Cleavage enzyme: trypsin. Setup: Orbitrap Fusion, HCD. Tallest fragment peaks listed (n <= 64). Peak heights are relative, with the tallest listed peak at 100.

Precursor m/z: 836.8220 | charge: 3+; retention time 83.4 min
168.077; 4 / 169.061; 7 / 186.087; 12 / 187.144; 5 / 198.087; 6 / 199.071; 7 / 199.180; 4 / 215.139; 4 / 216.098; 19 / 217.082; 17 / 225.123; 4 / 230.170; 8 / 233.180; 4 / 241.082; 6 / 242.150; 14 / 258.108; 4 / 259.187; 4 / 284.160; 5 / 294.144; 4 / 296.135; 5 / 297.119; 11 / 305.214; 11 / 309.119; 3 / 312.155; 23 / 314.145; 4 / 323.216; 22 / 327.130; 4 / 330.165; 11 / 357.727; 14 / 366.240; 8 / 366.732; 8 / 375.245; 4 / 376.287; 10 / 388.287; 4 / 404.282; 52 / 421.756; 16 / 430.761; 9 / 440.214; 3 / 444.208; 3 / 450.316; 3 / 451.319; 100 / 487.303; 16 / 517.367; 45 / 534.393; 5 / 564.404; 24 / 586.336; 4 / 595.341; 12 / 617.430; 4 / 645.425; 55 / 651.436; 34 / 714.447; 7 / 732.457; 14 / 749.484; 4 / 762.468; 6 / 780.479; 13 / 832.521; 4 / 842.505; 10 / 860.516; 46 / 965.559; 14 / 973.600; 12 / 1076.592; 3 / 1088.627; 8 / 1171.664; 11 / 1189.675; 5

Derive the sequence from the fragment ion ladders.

Converting the precursor at m/z 836.8220 (3+) to neutral mass gives 2507.444 Da.

Here is the y series, read from the C-terminus and starting from water plus a proton (19.018):
y1 451.319: +432.301 = K(+304.21)
y2 564.404: +113.085 = L/I
y3 651.436: +87.032 = S
y4 780.479: +129.043 = E
y6 965.559: +185.080 = a gap that may be A + N, or G + Q (this step gives no order)
From the last y ion to the intact peptide (MH+): 1542.89 = a stretch that the mass alone does not identify

b series, N-terminal residue first, counted from a proton (1.007):
b1 404.282: +403.275 = V with the terminal +304.21
b2 517.367: +113.085 = L/I
b3 645.425: +128.058 = Q
b4 732.457: +87.032 = S
b5 860.516: +128.059 = Q
b6 973.600: +113.084 = L/I
b7 1088.627: +115.027 = D
b8 1189.675: +101.048 = T

Given the precursor mass, the b ion at 1189.675 and the y ion at 965.559 break bonds that are 354.22 apart: a stretch that the mass alone does not identify

Combined: [+304.2071]-VLQSQLDT[gap 354.22][gap 185.080]ESLK[+304.2071]. These steps give only the mass of each gap. L stands for leucine or isoleucine, which have the same mass.

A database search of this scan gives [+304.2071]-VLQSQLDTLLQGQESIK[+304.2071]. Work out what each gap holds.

Gap 354.22 -> LLQ (354.227)
Gap 185.080 -> GQ (185.080)
Calculated mass 2507.446 Da; observed 2507.444 Da.

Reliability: very strong
What each peak is:
186.087: int(QG)
187.144: int(TL-CO)
198.087: int(QS-H2O)
199.071: int(DT-H2O)
215.139: int(TL)
216.098: int(QS)
217.082: int(DT)
242.150: int(LQ)
258.108: int(QE)
305.214: tag ion
312.155: int(LDT-H2O)
314.145: int(QGQ)
330.165: int(LDT)
376.287: a1
404.282: b1
444.208: int(SQLD)
451.319: y1
517.367: b2
564.404: y2
595.341: y8-NH3++
617.430: a3
645.425: b3
651.436: y3
714.447: b4-H2O
732.457: b4
762.468: y4-H2O
780.479: y4
832.521: a5
842.505: b5-H2O
860.516: b5
965.559: y6
973.600: b6
1076.592: y7-NH3
1088.627: b7
1171.664: b8-H2O
1189.675: b8